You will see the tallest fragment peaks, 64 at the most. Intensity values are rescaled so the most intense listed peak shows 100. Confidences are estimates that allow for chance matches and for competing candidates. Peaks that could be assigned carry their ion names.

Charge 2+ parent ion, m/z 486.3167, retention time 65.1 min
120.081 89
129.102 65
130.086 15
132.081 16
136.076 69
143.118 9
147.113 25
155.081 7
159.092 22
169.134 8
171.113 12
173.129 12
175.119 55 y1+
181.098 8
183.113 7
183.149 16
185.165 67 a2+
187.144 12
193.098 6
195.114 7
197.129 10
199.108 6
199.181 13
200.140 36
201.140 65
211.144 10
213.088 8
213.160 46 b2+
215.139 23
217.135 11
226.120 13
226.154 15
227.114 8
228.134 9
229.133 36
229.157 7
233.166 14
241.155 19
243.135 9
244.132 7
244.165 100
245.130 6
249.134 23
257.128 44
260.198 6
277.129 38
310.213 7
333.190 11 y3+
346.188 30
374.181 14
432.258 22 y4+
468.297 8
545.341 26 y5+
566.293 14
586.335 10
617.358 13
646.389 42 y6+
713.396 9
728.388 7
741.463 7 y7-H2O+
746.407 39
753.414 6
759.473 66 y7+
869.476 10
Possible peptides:
1) VLLTLVSAR (near certain)
Formula: C44H82N12O12 | Theoretical neutral mass: 970.6175 Da | Precursor error: +1.4 ppm | Explained intensity: 24% | Backbone bonds with an ion: 6 of 8 | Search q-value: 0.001 | Observed mass: 970.619 Da

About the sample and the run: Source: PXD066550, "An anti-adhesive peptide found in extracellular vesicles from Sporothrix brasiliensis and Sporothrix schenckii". The sample was taken from Sporothrix sp. Cleaved with trypsin. Instrument: Orbitrap Exploris 480; fragmentation: HCD.